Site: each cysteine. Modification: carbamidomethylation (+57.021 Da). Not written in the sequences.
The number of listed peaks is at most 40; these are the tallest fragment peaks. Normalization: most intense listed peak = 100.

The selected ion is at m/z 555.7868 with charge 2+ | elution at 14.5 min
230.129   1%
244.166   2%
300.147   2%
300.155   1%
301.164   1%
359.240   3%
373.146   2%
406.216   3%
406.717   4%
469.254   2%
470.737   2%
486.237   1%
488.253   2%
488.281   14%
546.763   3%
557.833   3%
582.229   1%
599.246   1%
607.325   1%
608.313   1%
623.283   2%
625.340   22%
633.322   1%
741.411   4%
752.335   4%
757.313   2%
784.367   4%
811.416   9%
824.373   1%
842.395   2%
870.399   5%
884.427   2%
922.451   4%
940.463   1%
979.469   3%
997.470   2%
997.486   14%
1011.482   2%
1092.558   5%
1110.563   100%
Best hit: LGEWHEIAR - 0.99
PTMs: none; Calculated monoisotopic mass: 1109.5618 Da; Precursor mass error: -2.5 ppm; From protein: Lipocalin family protein (Amuc_1177, B2URB7); Neutral mass: 1109.559 Da; Specificity: one end was not made by the enzyme; Order not shown by the fragments: I7-R9
Peak labels:
230.129   1% [none]
244.166   2% [none]
300.147   2% [none]
300.155   1% [b3]
301.164   1% [none]
359.240   3% [y3]
373.146   2% [none]
406.216   3% [y6^2+]
406.717   4% [none]
469.254   2% [none]
470.737   2% [y7^2+]
486.237   1% [b4]
488.253   2% [none]
488.281   14% [y4]
546.763   3% [none]
557.833   3% [none]
582.229   1% [internal EWHE]
599.246   1% [none]
607.325   1% [y5-H2O]
608.313   1% [y5-NH3]
623.283   2% [b5]
625.340   22% [y5]
633.322   1% [none]
741.411   4% [none]
752.335   4% [b6]
757.313   2% [none]
784.367   4% [none]
811.416   9% [y6]
824.373   1% [none]
842.395   2% [none]
870.399   5% [none]
884.427   2% [none]
922.451   4% [y7-H2O]
940.463   1% [y7]
979.469   3% [y8-H2O]
997.470   2% [none]
997.486   14% [y8]
1011.482   2% [none]
1092.558   5% [none]
1110.563   100% [precursor]

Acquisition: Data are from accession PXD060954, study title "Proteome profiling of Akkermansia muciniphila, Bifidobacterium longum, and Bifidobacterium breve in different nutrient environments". The sample was taken from Akkermansia muciniphila ATCC BAA-835. Recorded for this sample: strain: ATCC BAA-835; treatment: monoculture; medium: BHI base medium; material: cell pellet; time: 24 h. Proteolysis: trypsin. For these measurements the instrument was timsTOF Pro.